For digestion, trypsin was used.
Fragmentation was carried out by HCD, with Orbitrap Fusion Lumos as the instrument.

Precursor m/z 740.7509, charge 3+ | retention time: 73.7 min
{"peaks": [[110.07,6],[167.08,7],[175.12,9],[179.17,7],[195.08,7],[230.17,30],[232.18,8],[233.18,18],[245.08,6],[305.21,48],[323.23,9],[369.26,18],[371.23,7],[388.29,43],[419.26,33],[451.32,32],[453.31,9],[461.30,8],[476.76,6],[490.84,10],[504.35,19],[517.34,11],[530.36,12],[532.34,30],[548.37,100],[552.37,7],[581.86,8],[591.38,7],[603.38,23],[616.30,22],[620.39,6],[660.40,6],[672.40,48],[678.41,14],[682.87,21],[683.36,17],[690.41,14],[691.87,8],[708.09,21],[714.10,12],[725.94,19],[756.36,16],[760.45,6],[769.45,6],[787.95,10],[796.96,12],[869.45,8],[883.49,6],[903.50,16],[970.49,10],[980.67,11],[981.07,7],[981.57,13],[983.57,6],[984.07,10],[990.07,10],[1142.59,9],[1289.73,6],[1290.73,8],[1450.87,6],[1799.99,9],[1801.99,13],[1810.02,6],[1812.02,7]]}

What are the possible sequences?
(+304.21)-NLAS(+79.97)PNC(+57.02)VK(+304.21)PK(+304.21) (confidence 99%)

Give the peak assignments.
451.32  y1+ +K(+304.21)
548.37  y2+ +P
980.67  y3+ +K(+304.21)
490.84  y3++
620.39  y5++ +C(+57.02)V
1450.87  y7+ +PN
725.94  y7++
1801.99  y10+ +LAS(+79.97)
419.26  b1+ +(+304.21)-N
532.34  b2+ +L
603.38  b3+ +A
530.36  y2-H2O+
760.45  y8-H3PO4++
672.40  b4-H3PO4+
769.45  b5-H3PO4+
883.49  b6-H3PO4+
1142.59  b8-H3PO4+
787.95  b9-H3PO4++
504.35  a2+
708.09  precursor-H3PO4+++
903.50  int PNC(+57.02)VK(+304.21)
305.21  whole tag

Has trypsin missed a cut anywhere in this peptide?
None were missed.